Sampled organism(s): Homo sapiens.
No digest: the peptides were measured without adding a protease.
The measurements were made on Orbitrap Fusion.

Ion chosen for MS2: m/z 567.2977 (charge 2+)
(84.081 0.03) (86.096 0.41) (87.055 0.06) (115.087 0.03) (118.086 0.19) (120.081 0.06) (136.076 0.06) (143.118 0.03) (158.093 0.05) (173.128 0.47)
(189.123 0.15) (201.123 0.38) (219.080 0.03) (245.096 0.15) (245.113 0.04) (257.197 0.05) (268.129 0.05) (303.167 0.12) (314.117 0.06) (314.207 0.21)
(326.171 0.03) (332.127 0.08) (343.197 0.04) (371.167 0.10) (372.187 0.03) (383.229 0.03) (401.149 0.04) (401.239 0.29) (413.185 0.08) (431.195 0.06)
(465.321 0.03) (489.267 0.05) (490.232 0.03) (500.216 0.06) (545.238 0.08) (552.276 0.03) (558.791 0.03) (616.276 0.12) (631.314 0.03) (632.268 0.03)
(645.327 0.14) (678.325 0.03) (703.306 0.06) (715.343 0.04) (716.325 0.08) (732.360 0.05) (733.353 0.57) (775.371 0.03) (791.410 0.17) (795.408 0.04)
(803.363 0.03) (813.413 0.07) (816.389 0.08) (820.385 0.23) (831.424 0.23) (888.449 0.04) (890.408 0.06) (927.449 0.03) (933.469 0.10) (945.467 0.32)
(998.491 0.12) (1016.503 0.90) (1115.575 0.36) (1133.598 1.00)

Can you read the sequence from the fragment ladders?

The 2+ precursor ion, m/z 567.2977, has neutral mass 1132.581 Da.

y ions, from the C-terminus, starting at water plus a proton (19.018):
y1 118.086: +99.068 = V
y2 189.123: +71.037 = A
y3 303.167: +114.044 = N
y5 489.267: +186.100 = a gap that fits S + V (order open)
y7 733.353: +244.086 = a gap that fits D + E, or M(+15.99) + P (order open)
y8 820.385: +87.032 = S
y9 933.469: +113.084 = L/I
Going from the last y ion to the whole peptide (MH+): 200.12 = a gap that fits L/I + S, or T + V (order open)

Here is the b series, read from the N-terminus and starting from a proton (1.007):
b2 201.123: +200.116 = a gap that fits L/I + S, or T + V (order open)
b3 314.207: +113.084 = L/I
b4 401.239: +87.032 = S
b6 645.327: +244.088 = a gap that fits D + E, or M(+15.99) + P (order open)
b7 732.360: +87.033 = S
b8 831.424: +99.064 = V
b9 945.467: +114.043 = N
b10 1016.503: +71.036 = A
Interval from the last b ion to the full peptide (MH+ less H2O): 99.07 = V

Putting the steps together: <gap 200.116>LS<gap 244.088>SVNAV. This is not a full sequence. L = Leu or Ile.

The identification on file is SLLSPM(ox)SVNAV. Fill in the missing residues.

The gap of 200.116 is SL, calculated 200.116.
The gap of 244.088 is PM(ox), calculated 244.088.
Calculated mass 1132.580 Da; observed 1132.581 Da.

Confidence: 99%
What each peak is: Imm-L/I = 86.096; Imm-N = 87.055; y1 = 118.086; a2 = 173.128; y2 = 189.123; b2 = 201.123; int PM(ox) = 245.096; y3 = 303.167; int SPM(ox)-H2O = 314.117; b3 = 314.207; int SPM(ox) = 332.127; int SVNA = 372.187; b4-H2O = 383.229; b4 = 401.239; int PM(ox)SV = 431.195; y5 = 489.267; int PM(ox)SVN = 545.238; int PM(ox)SVNA = 616.276; b6 = 645.327; y7-H2O = 715.343; y7-NH3 = 716.325; b7 = 732.360; y7 = 733.353; y8-NH3 = 803.363; b8-H2O = 813.413; y8 = 820.385; b8 = 831.424; y9 = 933.469; b9 = 945.467; b10-H2O = 998.491; b10 = 1016.503